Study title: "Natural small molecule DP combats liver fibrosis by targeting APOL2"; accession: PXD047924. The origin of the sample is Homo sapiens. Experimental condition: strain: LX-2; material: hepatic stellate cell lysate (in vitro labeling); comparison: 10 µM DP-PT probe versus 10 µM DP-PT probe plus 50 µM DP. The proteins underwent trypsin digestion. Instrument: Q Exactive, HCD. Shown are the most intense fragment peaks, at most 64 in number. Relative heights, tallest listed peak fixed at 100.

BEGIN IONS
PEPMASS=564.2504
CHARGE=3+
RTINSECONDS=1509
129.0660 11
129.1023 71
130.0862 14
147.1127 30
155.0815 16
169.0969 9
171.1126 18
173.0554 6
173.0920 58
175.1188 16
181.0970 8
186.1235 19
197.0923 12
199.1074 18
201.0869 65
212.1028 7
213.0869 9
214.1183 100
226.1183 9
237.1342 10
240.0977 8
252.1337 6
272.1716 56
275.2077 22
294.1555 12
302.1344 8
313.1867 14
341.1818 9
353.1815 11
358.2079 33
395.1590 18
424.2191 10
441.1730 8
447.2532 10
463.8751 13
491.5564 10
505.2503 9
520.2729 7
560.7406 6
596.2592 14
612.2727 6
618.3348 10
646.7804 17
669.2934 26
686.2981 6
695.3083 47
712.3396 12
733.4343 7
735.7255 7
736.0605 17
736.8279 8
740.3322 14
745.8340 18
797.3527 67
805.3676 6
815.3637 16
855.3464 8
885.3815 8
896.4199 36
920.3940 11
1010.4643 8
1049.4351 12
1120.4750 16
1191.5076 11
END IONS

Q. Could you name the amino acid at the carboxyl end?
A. That is lysine (K).

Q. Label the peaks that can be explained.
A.
y1 +K: 147.1127
y2 +K: 275.2077
y4 +GD: 447.2532
y7 +DNE: 805.3676
y8 +D: 920.3940
y9 +E: 1049.4351
y10 +A: 1120.4750
y10(2+): 560.7406
y11 +A: 1191.5076
y11(2+): 596.2592
y12(2+) +T: 646.7804
y13(2+) +P: 695.3083
y13(3+): 463.8751
y14(2+) +T: 745.8340
b2 +AE: 201.0869
b3 +T: 302.1344
y1-H2O: 129.1023
y1-NH3: 130.0862
y13-H2O(2+): 686.2981
y14-H2O(2+): 736.8279
a2: 173.0920
int. PTAA: 341.1818

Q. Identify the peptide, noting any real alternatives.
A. AETPTAAEDDNEGDKK (0.99)